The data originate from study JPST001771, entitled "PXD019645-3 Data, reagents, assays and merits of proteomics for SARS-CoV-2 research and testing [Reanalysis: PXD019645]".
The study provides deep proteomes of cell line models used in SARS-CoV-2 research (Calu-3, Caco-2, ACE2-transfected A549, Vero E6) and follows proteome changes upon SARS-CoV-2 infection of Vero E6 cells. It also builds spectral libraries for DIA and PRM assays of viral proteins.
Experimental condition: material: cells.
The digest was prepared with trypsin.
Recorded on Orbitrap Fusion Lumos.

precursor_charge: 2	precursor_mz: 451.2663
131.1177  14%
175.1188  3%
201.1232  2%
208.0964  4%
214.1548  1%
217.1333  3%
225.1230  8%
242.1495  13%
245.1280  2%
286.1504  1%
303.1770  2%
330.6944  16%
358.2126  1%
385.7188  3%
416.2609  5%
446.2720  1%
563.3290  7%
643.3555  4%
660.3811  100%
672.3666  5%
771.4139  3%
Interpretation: LQPFLQR
Probability: 99%
Chemical formula: C42H68N12O10
Matched intensity: 86%
Backbone bonds with an ion: 5 of 6
Order taken from the database: L1-Q2
Ion assignments:
175.12: y1
303.18: y2
416.26: y3
563.33: y4
660.38: y5
330.69: y5++
242.15: b2
286.15: y2-NH3
643.36: y5-NH3
771.41: y6-NH3
225.12: b2-NH3
214.15: a2
217.13: int PF-CO
245.13: int PF
358.21: int PFL